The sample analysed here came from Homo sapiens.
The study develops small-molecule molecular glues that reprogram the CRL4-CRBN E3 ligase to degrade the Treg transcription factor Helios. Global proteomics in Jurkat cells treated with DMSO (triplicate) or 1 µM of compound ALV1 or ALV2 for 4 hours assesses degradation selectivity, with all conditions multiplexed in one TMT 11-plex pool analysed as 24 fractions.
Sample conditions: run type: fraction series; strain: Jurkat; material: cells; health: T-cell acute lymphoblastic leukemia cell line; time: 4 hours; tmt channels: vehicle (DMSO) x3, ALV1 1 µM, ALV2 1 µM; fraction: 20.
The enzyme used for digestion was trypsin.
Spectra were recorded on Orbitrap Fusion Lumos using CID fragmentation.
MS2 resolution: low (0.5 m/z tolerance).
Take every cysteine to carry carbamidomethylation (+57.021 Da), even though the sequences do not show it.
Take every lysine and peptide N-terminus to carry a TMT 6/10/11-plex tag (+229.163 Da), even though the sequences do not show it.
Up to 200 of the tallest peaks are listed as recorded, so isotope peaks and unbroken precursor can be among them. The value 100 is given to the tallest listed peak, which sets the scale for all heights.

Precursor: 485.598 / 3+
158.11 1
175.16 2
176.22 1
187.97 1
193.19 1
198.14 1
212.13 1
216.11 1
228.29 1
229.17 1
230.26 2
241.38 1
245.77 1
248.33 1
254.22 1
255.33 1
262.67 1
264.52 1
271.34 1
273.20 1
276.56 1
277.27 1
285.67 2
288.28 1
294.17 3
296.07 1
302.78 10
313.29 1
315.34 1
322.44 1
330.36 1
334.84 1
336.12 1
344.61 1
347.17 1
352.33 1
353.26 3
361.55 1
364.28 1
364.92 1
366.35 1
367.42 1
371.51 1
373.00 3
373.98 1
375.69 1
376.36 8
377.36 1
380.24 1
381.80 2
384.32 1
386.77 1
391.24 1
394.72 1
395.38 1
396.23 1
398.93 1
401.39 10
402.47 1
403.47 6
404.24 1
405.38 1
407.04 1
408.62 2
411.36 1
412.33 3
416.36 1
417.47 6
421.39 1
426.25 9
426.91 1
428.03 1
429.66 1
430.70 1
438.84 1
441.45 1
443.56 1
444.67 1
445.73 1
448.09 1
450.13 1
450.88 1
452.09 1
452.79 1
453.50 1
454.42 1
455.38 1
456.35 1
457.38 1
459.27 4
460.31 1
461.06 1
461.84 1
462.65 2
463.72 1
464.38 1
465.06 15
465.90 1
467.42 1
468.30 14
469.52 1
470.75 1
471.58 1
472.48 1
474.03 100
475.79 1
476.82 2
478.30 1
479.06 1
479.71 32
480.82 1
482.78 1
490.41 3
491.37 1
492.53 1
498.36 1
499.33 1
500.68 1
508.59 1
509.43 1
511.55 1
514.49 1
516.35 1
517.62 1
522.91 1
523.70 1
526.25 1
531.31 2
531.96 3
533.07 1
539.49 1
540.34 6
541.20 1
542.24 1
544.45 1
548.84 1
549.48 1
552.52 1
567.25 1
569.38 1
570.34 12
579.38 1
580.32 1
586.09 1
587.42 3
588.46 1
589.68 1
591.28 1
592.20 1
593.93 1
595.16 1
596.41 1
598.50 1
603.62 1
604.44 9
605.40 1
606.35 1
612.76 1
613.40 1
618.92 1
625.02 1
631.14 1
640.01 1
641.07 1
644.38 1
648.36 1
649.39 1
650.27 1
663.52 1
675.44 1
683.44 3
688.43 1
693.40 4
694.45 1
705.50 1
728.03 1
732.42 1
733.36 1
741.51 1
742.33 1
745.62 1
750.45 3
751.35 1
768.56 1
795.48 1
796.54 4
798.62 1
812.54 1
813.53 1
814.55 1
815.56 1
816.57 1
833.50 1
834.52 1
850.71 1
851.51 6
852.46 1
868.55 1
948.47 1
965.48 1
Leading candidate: WYNGTNNK - 99%
Mods: only the fixed ones
Formula: C60[13C]8H101N15[15N]2O18
Cleavages seen: 5 of 7
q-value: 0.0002
Annotation:
m/z 474.03: b6-H2O 2+
m/z 479.71: prec-H2O 3+
m/z 302.78: y3 2+
m/z 426.25: b5 2+
m/z 604.44: y3
m/z 376.36: y1
m/z 417.47: b5-H2O 2+
m/z 851.51: b5
m/z 540.34: b7 2+
m/z 693.40: b3
m/z 750.45: b4
m/z 490.41: y2
m/z 587.42: y3-NH3
m/z 353.26: y4 2+
m/z 381.80: y5 2+
m/z 605.40: y3 iso1
m/z 852.46: b5 iso1
m/z 377.36: y1 iso1
m/z 491.37: y2 iso1
m/z 694.45: b3 iso1
m/z 751.35: b4 iso1
m/z 588.46: y3-NH3 iso1